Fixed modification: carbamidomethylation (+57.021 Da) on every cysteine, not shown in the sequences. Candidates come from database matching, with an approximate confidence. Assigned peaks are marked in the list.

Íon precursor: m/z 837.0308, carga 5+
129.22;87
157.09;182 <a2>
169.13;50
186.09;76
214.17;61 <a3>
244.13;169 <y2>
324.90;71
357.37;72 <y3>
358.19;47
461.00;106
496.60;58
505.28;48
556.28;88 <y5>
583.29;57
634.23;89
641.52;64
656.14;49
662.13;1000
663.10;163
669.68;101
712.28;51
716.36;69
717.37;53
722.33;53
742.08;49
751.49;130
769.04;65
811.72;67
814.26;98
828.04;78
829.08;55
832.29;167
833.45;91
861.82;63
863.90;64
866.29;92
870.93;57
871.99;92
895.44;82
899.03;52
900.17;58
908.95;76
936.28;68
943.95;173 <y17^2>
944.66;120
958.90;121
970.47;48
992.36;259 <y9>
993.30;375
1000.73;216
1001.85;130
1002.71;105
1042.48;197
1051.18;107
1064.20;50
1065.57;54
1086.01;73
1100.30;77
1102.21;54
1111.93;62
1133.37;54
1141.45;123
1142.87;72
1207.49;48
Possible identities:
1) ALGQFMLDLHTGEHGYTEVVPPVLVREEAMFGTAQLPK, 0.90
Precursor mass error: +1.2 ppm; Matched intensity: 15%; From protein: Serine--tRNA ligase (serS, A9VY49); Residues: 177-214; Neutral mass: 4180.118 Da; Order not shown by the fragments: A1-P21, P22-A29, M30-T33, A34-Q35, P37-K38

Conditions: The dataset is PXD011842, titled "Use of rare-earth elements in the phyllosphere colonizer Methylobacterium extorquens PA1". Species sampled: Methylorubrum extorquens PA1. Sample details: strain: PA1; material: bacterial cells. enzyme=trypsin. Measured on Orbitrap Fusion (HCD). The fragment scans are low resolution (about ±0.5 m/z).